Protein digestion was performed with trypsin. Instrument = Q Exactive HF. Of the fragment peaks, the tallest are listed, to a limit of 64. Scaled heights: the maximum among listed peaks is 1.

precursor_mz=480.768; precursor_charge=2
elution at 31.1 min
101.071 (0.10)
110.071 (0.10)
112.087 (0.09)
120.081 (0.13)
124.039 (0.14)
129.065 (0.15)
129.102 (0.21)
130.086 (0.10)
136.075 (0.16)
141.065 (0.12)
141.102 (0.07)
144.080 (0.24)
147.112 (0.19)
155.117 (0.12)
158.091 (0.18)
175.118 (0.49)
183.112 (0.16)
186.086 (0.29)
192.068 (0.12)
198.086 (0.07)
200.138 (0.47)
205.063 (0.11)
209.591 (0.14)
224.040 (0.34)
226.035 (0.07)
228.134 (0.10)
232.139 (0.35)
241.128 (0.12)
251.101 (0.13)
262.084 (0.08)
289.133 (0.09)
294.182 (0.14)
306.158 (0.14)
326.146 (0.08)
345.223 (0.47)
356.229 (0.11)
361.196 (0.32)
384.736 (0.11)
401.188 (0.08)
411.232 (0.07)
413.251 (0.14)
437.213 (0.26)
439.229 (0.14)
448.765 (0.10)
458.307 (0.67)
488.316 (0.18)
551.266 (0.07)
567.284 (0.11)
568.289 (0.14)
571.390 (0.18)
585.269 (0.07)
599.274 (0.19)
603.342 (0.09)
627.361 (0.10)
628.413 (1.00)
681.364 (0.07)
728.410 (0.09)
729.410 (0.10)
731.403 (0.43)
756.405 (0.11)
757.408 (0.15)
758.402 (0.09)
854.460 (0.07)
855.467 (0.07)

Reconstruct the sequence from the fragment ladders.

Given a precursor m/z of 480.768 and a charge of 2+, the neutral mass equals 959.521 Da.

y ladder, read from the C-terminal end, beginning with water plus a proton (19.018):
y1 175.118: +156.100 = R
y2 232.139: +57.021 = G
y3 345.223: +113.084 = L/I
y4 458.307: +113.084 = L/I
y5 571.390: +113.083 = L/I
y6 628.413: +57.023 = G
What is left from the last y ion to MH+: 332.12 = a stretch of undetermined residues

Reading the b ions from the N-terminus, with a proton (1.007) as the start:
b? 129.065: +128.058 = a gap that may be Q, or A + G (this step gives no order)
b? 186.086: +57.021 = G

Joining the ladders at b 186.086 and y 628.413: 147.04 = M(+15.99)

Together the steps give (128.058 Da)GM(ox)GLLLGR, with each open stretch written as its mass. Each L may be isoleucine.

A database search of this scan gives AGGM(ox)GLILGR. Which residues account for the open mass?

AG weighs 128.059, for the gap of 128.058.
Peptide mass: 959.522 Da (calculated).

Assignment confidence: very strong
Matched peaks: 101.07 is a2+ | 112.09 is immonium R-NH3 | 129.07 is b2+ | 158.09 is a3+ | 175.12 is y1+ | 186.09 is b3+ | 232.14 is y2+ | 262.08 is GGM(ox) internal | 326.15 is b5-CH4SO+ | 345.22 is y3+ | 439.23 is b6-CH4SO+ | 448.77 is prec-CH4SO++ | 458.31 is y4+ | 571.39 is y5+ | 628.41 is y6+